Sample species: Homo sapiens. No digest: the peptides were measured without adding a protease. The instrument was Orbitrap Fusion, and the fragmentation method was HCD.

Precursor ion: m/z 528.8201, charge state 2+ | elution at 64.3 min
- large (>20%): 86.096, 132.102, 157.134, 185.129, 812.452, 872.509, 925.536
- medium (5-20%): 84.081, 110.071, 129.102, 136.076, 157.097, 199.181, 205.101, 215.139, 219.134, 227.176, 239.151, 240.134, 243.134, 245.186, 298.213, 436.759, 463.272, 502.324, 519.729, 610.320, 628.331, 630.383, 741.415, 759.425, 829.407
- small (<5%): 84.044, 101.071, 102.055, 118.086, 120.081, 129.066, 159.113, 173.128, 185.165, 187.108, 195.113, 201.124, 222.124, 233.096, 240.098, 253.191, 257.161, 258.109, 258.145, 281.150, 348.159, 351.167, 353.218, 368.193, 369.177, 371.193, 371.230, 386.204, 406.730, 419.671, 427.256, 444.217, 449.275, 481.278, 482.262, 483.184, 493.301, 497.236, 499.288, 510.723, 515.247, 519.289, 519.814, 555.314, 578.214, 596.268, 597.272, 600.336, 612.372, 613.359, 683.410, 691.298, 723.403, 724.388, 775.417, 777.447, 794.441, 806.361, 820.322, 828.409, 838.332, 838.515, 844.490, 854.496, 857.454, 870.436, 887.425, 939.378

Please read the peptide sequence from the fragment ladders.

The neutral mass calculated from the precursor m/z 528.8201 and charge 2+ is 1055.626 Da.

y series from the C-terminal end, starting value H2O + H+ (19.018):
y1 132.102: +113.084 = L/I
y2 245.186: +113.084 = L/I
y4 502.324: +257.138 = a gap (could be E + K, or R + T, in either order)
y5 630.383: +128.059 = Q
y6 759.425: +129.042 = E
y7 872.509: +113.084 = L/I
Beyond the last y ion, up to the whole peptide (MH+): 184.12 = a gap (could be A + L/I, in either order)

Starting from a proton (1.007), the b series reads from the N-terminus:
b2 185.129: +184.122 = a gap (could be A + L/I, in either order)
b3 298.213: +113.084 = L/I
b4 427.256: +129.043 = E
b5 555.314: +128.058 = Q
b6 683.410: +128.096 = K
b7 812.452: +129.042 = E
b8 925.536: +113.084 = L/I
Final b -> MH+ less water: 113.09 = L/I

So far the sequence reads [gap 184.122]LEQKELL, with masses in place of the unread parts. Mass does not tell L from I, so L stands for either.

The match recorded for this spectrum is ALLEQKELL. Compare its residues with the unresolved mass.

184.122: AL, 184.121 by calculation
Its calculated mass is 1055.623 Da, and the precursor gives 1055.626.

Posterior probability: 0.99
Explained peaks: y1 132.102 | y2 245.186 | y4 502.324 | y5 630.383 | y6 759.425 | y7 872.509 | y7(2+) 436.759 | y8(2+) 493.301 | b2 185.129 | b3 298.213 | b4 427.256 | b5 555.314 | b6 683.410 | b7 812.452 | b7(2+) 406.730 | b8 925.536 | b8(2+) 463.272 | y2-H2O 227.176 | y5-H2O 612.372 | y5-NH3 613.359 | y6-H2O 741.415 | y7-H2O 854.496 | b7-H2O 794.441 | a2 157.134 | precursor-H2O(2+) 519.814 | LE-CO internal 215.139 | EQ-H2O internal 240.098 | KE-H2O internal 240.134 | LE internal 243.134 | QK internal 257.161 | EQ internal 258.109 | KE internal 258.145 | KEL-H2O internal 353.218 | EQK-H2O internal 368.193 | LEQ internal 371.193 | KEL internal 371.230 | EQK internal 386.204 | LEQK internal 499.288 | EQKE internal 515.247 | imm. E-H2O 84.044 | imm. K-NH3 84.081 | imm. L/I 86.096 | imm. Q 101.071 | imm. E 102.055
Another precursor seems to contribute: TMEDTLM[Oxidation]TV (2+), giving y1 118.086 | y2 219.134 | b2 233.096 | b5 578.214 | b6 691.298 | b7 838.332 | b8 939.378